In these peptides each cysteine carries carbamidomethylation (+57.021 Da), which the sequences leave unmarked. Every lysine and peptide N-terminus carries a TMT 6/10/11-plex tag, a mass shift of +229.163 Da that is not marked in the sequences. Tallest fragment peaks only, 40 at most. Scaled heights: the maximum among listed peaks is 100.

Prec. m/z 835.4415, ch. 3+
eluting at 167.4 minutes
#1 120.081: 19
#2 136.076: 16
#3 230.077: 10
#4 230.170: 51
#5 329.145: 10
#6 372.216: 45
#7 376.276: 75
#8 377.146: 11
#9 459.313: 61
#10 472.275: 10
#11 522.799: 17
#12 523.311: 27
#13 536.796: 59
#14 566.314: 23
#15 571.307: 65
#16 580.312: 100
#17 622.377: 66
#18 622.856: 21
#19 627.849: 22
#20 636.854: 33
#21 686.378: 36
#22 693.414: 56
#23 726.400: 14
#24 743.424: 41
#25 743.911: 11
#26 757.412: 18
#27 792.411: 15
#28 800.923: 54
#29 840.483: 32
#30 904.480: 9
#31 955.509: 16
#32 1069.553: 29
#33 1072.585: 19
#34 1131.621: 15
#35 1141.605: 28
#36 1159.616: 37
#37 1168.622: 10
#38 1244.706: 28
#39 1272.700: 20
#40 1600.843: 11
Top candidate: RLEDLSESIVNDFAYM[Oxidation]K (prob. 99%)
Mods: oxidation on M16 | Backbone bonds with an ion: 10 of 16 | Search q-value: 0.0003 | Protein's organism: Homo sapiens | Residues whose order the peaks leave open: R1-D4, L5-S6, V10-D12
Fragment ions:
120.081 imm F
136.076 imm Y
230.077 internal ND
230.170 cleaved tag
329.145 internal VND
372.216 b4++
376.276 y1+
377.146 internal NDF
459.313 y2-CH4SO+
472.275 b6++
523.311 y2+
536.796 b7++
571.307 b8-H2O++
580.312 b8++
622.377 y3-CH4SO+
627.849 b9-H2O++
636.854 b9++
686.378 y3+
693.414 y4-CH4SO+
726.400 b4-NH3+
743.424 b4+
757.412 y4+
792.411 b12-NH3++
800.923 b12++
840.483 y5-CH4SO+
904.480 y5+
955.509 y6-CH4SO+
1069.553 y7-CH4SO+
1072.585 b7+
1131.621 a8+
1141.605 b8-H2O+
1159.616 b8+
1168.622 y8-CH4SO+
1244.706 a9+
1272.700 b9+
1600.843 b12+

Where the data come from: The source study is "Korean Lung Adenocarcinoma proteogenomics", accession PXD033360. Organism of origin: Homo sapiens. The sample: material: lung tissue; clinical group: never-smoker lung adenocarcinoma without EGFR or ALK alteration; extract: tryptic peptides, high-pH reversed-phase fraction, global proteome; fraction: 23. Protease: trypsin. Recorded with HCD fragmentation (instrument: Q Exactive).